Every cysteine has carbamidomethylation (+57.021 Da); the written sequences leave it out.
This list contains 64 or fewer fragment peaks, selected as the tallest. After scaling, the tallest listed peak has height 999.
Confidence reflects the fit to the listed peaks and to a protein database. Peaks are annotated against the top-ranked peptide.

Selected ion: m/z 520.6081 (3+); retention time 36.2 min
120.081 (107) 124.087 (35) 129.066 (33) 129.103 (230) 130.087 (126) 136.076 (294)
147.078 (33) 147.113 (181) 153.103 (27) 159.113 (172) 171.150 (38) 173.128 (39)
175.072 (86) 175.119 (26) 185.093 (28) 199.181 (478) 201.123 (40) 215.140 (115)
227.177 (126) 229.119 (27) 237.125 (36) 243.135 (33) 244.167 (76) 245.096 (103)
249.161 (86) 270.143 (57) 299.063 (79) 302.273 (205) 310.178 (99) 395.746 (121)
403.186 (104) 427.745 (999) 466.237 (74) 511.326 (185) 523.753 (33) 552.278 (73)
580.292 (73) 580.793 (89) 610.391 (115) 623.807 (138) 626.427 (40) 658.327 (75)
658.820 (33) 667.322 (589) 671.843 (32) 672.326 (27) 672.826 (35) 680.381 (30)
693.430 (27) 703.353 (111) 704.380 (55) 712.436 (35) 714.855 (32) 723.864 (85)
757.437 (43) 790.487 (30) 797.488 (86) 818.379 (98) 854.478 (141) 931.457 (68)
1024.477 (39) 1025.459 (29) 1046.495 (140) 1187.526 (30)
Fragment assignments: nothing assigned
Rank 1: no peptide assigned

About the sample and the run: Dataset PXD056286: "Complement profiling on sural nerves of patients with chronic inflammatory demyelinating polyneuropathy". The analysed material came from Homo sapiens. Conditions of this sample: material: sural nerve. Digest: trypsin. Instrument: Q Exactive HF; fragmentation: HCD.